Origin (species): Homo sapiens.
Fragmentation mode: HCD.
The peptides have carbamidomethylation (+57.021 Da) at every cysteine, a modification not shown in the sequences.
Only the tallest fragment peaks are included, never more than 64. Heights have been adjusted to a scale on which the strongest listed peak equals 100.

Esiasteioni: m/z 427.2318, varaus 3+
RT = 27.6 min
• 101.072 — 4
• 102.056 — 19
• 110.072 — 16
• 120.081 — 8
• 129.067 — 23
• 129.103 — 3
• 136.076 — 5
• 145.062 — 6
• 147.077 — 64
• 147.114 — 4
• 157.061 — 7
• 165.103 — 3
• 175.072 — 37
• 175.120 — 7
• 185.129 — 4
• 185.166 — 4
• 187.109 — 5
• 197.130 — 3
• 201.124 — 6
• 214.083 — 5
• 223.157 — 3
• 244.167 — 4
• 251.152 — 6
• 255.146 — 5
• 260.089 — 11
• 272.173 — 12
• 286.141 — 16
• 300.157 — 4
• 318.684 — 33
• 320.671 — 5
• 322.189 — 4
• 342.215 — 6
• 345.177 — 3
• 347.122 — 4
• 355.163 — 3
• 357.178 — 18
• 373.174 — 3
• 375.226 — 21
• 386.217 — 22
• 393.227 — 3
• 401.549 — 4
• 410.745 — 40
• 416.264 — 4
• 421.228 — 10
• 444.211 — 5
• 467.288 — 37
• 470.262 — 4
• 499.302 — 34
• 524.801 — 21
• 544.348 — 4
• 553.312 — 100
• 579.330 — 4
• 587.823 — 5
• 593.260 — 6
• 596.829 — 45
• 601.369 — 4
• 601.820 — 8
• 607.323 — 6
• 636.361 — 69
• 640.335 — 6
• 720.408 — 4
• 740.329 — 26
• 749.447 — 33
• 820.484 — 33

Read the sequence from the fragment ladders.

The precursor at m/z 427.2318, charge 3+, has a neutral mass of 1278.674 Da.

Reading the y ions from the C-terminus, with water plus a proton (19.018) as the start:
y1 175.120: +156.102 = R
y2 272.173: +97.053 = P
y3 386.217: +114.044 = N
y4 499.302: +113.085 = L/I
y5 636.361: +137.059 = H
y6 749.447: +113.086 = L/I
y7 820.484: +71.037 = A
From the last y ion to the intact peptide (MH+): 459.20 = an unread stretch

Series: b; read from: N-terminus; start: a proton (1.007):
b2 175.072: +174.065 = a gap consistent with S + S
b4 347.122: +172.050 = perhaps D + G (order unknown)

The complement of y 820.484 lies 113.08 from b 347.122: L/I

What the steps support is <174.065><172.050>LALHLNPR; they leave the rest open. L = Leu or Ile.

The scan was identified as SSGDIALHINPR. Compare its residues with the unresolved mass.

174.065 Da is SS, whose residues add up to 174.064.
172.050 Da is GD, whose residues add up to 172.048.
Total: 1278.668 Da calculated, 1278.674 Da from the precursor.

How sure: 99%
Peak identities:
- 553.31: y10++
- 636.36: y5
- 147.08: a2
- 596.83: y11++
- 410.75: y7++
- 175.07: b2
- 467.29: y8++
- 499.30: y4
- 749.45: y6
- 318.68: y5++
- 820.48: y7
- 386.22: y3
- 524.80: y9++
- 375.23: y6++
- 357.18: internal-GDIA
- 286.14: internal-GDI
- 110.07: imm H
- 272.17: y2
- 260.09: internal-SGD
- 421.23: precursor-H2O+++
- 175.12: y1
- 157.06: b2-H2O
- 145.06: internal-SG
- 251.15: internal-LH
- 587.82: y11-H2O++
- 214.08: b3-H2O
- 255.15: y2-NH3
- 300.16: internal-DIA
- 322.19: internal-ALH
- 347.12: b4
- 185.13: internal-IA
- 373.17: internal-SGDI
- 223.16: internal-LH-CO